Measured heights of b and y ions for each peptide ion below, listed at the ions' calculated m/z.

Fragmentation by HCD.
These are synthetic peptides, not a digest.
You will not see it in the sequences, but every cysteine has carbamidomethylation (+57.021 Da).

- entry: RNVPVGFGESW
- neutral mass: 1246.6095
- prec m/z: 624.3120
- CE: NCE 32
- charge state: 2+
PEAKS
'205.10','92' y1; '271.15','9' b2; '292.13','97' y2; '370.22','43' b3; '385.72','4' b7++
'414.23','6' b8++; '421.17','6' y3; '467.27','3' b4; '478.19','9' y4; '566.34','40' b5
'623.36','41' b6; '625.26','4' y5; '682.28','5' y6; '770.43','46' b7; '827.45','35' b8
'878.40','13' y8; '956.49','100' b9; '1043.53','46' b10

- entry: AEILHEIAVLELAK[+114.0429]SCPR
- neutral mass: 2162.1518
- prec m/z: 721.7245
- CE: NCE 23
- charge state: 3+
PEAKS
'175.12','7' y1; '201.09','8' b2; '272.17','40' y2; '314.17','19' b3; '381.19','20' y5++
'416.71','35' y6++; '427.26','17' b4; '432.20','34' y3; '439.24','6' b8++; '473.25','50' y7++
'488.78','15' b9++; '519.23','94' y4; '537.77','24' y8++; '545.32','21' b10++; '594.31','29' y9++
'609.84','64' b11++; '643.85','9' y10++; '666.38','35' b12++; '679.37','9' y11++; '693.36','17' b6
'701.90','24' b13++; '761.37','83' y5; '800.43','11' y13++; '806.44','17' b7; '822.97','30' b14++
'832.41','100' y6; '866.49','23' b15++; '868.96','40' y14++; '877.48','31' b8; '925.50','15' y15++
'945.49','40' y7; '946.50','29' b16++; '976.55','77' b9; '982.04','7' y16++; '1074.54','27' y8
'1089.63','26' b10; '1187.62','9' y9; '1218.67','49' b11; '1331.76','12' b12; '1402.79','13' b13

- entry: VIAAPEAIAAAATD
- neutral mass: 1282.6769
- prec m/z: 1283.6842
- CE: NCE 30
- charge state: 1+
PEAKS
'213.16','9' b2; '284.20','34' b3; '355.23','36' b4; '452.29','9' b5; '519.24','3' y6
'581.33','45' b6; '652.37','100' b7; '765.45','54' b8; '836.49','47' b9; '907.52','31' b10
'929.46','9' y10; '978.56','14' b11; '1049.60','3' b12

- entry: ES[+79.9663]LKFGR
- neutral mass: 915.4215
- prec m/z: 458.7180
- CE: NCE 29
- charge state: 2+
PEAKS
'175.12','13' y1; '232.14','26' y2; '254.16','17' y4++; '297.05','1' b2; '310.70','4' y5++
'379.21','100' y3; '507.30','37' y4; '620.39','6' y5

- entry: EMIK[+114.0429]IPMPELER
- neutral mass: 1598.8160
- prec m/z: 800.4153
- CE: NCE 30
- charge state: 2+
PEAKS
'175.12','3' y1; '261.09','9' b2; '374.17','2' b3; '417.25','3' y3; '613.83','1' y9++
'616.31','4' b4; '643.34','7' y5; '670.37','2' y10++; '729.40','7' b5; '774.38','2' y6
'871.43','100' y7; '984.52','23' y8; '1226.66','8' y9

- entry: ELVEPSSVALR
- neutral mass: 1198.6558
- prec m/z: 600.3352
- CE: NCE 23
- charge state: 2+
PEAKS
'175.12','2' y1; '243.13','22' b2; '288.20','1' y2; '342.20','14' b3; '359.24','4' y3
'365.22','21' y7++; '429.74','4' y8++; '458.31','2' y4; '471.24','15' b4; '479.27','5' y9++
'545.34','2' y5; '632.37','3' y6; '729.43','100' y7; '858.47','33' y8; '957.54','19' y9

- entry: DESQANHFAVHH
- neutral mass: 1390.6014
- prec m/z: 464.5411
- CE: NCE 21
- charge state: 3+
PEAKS
'156.08','8' y1; '245.08','26' b2; '293.14','1' y2; '332.11','2' b3; '374.19','1' y6++
'392.20','1' y3; '431.21','4' y7++; '463.24','2' y4; '466.73','14' y8++; '530.76','10' y9++
'574.27','100' y10++; '610.31','2' y5; '618.77','1' b11++; '638.79','2' y11++

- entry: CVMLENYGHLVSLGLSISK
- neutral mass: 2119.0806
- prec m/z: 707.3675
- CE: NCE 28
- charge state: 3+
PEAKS
'147.11','6' y1; '234.14','9' y2; '260.11','51' b2; '347.23','3' y3; '391.15','18' b3
'434.26','4' y4; '504.23','3' b4; '552.73','5' b9++; '577.35','2' y11++; '604.37','7' y6
'605.86','3' y12++; '609.28','3' b10++; '687.39','5' y13++; '717.45','4' y7; '744.41','16' y14++
'804.48','17' y8; '808.94','24' y15++; '865.48','36' y16++; '903.55','12' y9; '931.00','100' y17++
'980.53','4' y18++; '1016.64','7' y10; '1153.69','3' y11; '1210.72','4' y12